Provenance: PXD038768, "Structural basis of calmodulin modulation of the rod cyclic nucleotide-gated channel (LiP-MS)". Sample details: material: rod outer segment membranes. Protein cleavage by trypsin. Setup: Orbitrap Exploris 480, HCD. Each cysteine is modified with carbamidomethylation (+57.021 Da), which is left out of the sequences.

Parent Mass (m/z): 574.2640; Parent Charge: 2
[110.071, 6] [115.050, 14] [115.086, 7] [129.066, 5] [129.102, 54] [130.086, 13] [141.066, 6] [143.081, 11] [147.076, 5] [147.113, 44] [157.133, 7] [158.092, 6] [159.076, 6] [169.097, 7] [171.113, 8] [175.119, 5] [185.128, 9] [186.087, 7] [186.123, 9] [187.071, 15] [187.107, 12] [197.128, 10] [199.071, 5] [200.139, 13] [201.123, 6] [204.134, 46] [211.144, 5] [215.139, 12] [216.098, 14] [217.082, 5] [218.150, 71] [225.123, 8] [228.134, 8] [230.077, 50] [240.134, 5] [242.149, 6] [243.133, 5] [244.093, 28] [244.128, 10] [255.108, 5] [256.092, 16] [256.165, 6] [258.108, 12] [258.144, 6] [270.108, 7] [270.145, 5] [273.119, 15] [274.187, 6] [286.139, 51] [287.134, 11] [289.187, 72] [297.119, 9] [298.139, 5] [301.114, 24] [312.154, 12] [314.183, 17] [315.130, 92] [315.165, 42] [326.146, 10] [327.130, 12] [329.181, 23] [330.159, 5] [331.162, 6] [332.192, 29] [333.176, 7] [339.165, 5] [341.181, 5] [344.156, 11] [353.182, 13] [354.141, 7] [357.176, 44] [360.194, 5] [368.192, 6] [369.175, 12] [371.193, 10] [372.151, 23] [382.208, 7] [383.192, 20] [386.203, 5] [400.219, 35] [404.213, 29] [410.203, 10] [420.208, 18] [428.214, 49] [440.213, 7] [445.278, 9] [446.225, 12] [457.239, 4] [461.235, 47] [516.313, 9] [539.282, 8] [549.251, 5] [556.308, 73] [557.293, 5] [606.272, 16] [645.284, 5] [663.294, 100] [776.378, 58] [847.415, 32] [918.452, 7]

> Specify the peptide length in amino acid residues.
Residues: 13.

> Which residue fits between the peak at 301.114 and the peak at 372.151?
The spacing comes out at 71.037. That corresponds to alanine (A), residue mass 71.037.

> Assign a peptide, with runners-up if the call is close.
GGDAALGGESEGK
Probability correct: 0.99

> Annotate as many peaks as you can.
y1 at 147.113 | y2 at 204.134 | y3 at 333.176 | y4 at 420.208 | y5 at 549.251 | y6 at 606.272 | y7 at 663.294 | y8 at 776.378 | y9 at 847.415 | y10 at 918.452 | b2 at 115.050 | b3 at 230.077 | b4 at 301.114 | b5 at 372.151 | y1-H2O at 129.102 | y1-NH3 at 130.086 | y2-H2O at 186.123 | y2-NH3 at 187.107 | y3-H2O at 315.165 | y7-H2O at 645.284 | b5-H2O at 354.141 | a4 at 273.119 | a5 at 344.156 | int. LGG at 228.134 | int. ALG at 242.149 | int. GDA at 244.093 | int. AAL at 256.165 | int. DAA at 258.108 | int. GDAA at 315.130 | int. LGGE at 357.176 | int. DAAL at 371.193

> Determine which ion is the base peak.
Assignment for m/z 663.294: y7, i.e. the last 7 residues (GGESEGK), charge 1+.

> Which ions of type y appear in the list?
y1, y2, y3, y4, y5, y6, y7, y8, y9 and y10.